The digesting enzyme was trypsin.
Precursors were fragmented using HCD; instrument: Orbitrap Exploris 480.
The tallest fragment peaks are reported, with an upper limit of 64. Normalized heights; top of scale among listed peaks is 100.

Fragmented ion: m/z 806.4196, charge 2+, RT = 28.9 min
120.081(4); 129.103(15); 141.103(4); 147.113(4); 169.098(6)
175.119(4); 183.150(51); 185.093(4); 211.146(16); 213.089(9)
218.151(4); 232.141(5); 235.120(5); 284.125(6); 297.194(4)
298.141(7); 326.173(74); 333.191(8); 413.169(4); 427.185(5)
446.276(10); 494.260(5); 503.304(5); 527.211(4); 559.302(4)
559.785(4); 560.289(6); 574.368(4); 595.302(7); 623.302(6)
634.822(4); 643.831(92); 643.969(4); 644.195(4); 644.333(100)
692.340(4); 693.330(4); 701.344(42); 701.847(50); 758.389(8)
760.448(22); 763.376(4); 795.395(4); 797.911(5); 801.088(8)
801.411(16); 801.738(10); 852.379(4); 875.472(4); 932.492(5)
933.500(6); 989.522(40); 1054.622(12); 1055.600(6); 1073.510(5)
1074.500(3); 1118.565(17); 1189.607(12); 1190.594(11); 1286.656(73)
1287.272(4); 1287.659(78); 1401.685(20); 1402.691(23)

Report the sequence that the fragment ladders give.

With m/z 806.4196 and charge 2+, the precursor has a neutral mass of 1610.825 Da.

y series, read from the C-terminus, beginning at water plus a proton (19.018):
y1 175.119: +156.101 = R
y2 232.141: +57.022 = G
y3 333.191: +101.050 = T
y4 446.276: +113.085 = L/I
y5 574.368: +128.092 = K
y6 760.448: +186.080 = W
y7 875.472: +115.024 = D
y8 932.492: +57.020 = G
y9 989.522: +57.030 = G
y10 1118.565: +129.043 = E
y11 1189.607: +71.042 = A
y12 1286.656: +97.049 = P
y13 1401.685: +115.029 = D
From the last y ion to the whole peptide (MH+): 210.15 = a gap, perhaps L/I + P

The b series is read from the N-terminus and starts from a proton (1.007):
b2 211.146: +210.139 = a gap, perhaps L/I + P
b3 326.173: +115.027 = D
b5 494.260: +168.087 = a gap, perhaps A + P
b6 623.302: +129.042 = E
b ion 852.379: +229.077 = a gap, perhaps D + N

Putting the steps together: {210.139}DPAEGGDWKLTGR. This is not a full sequence. L = Leu or Ile.

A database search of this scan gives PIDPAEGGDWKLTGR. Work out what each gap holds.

210.139 = PI (calculated 210.137)
The peptide's calculated mass is 1610.805 Da.

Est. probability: 0.99
Peak identities:
175.119 y1+
232.141 y2+
333.191 y3+
446.276 y4+
574.368 y5+
760.448 y6+
875.472 y7+
932.492 y8+
989.522 y9+
1118.565 y10+
559.785 y10++
1189.607 y11+
595.302 y11++
1286.656 y12+
643.831 y12++
1401.685 y13+
701.344 y13++
211.146 b2+
326.173 b3+
494.260 b5+
623.302 b6+
852.379 b9+
634.822 y12-H2O++
692.340 y13-H2O++
183.150 a2+
797.911 precursor-NH3++
141.103 internal PA-CO
169.098 internal PA
185.093 internal DP-CO
213.089 internal DP
284.125 internal DPA
298.141 internal PAE
413.169 internal DPAE
527.211 internal PAEGGD
644.333 y12++ 13C
701.847 y13++ 13C
933.500 y8+ 13C
1287.659 y12+ 13C
1402.691 y13+ 13C